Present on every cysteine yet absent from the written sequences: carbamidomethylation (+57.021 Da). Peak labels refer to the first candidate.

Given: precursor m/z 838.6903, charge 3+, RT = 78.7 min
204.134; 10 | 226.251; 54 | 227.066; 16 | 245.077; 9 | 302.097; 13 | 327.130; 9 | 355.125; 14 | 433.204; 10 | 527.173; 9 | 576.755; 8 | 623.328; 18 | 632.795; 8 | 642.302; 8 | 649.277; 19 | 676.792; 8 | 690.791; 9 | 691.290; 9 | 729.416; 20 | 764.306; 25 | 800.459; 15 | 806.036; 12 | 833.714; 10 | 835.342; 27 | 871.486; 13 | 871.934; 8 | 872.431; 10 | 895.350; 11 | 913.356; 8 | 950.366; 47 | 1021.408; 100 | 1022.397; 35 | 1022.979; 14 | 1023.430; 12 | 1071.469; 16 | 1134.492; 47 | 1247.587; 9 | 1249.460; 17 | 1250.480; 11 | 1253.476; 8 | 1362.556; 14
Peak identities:
m/z 204.134: y2 +GK
m/z 433.204: y4 +ND
m/z 649.277: y6 +TD
m/z 764.306: y7 +D
m/z 835.342: y8 +A
m/z 950.366: y9 +D
m/z 1021.408: y10 +A
m/z 1134.492: y11 +I
m/z 1247.587: y12 +I
m/z 1071.469: y20(2+)
m/z 245.077: b2 +ED
m/z 302.097: b3 +G
m/z 690.791: b13(2+)
m/z 871.934: y17-H3PO4(2+)
m/z 227.066: b2-H2O
m/z 355.125: b4-H2O
m/z 527.173: b6-H2O
m/z 913.356: b10-H3PO4
m/z 1362.556: b13-H2O
m/z 806.036: precursor-H3PO4(3+)
m/z 691.290: b13(2+)+i
m/z 872.431: y17-H3PO4(2+)+i
Possible peptides:
1. EDGAGDEGS[Phospho]IKQIIADADTDNDGK | 0.99
Formula: C97H157N28O48P
Precursor error: +1.9 ppm
Intensity explained: 61%
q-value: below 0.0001
Precursor neutral mass: 2513.049 Da
Order not shown by the fragments: E1-D2, G5-Q12, T19-D20, N21-D22, G23-K24

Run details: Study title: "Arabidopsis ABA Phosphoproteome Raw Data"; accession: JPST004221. Species of origin: Arabidopsis thaliana. Recorded for this sample: strain: Col-0; genotype: wild type; material: root; treatment: abscisic acid (ABA); dose: 50 µM; time: 0 min; extract: phosphopeptide enrichment (HAMMOC). The proteins underwent trypsin digestion. The measurements used Q Exactive as the mass spectrometer and HCD for fragmentation.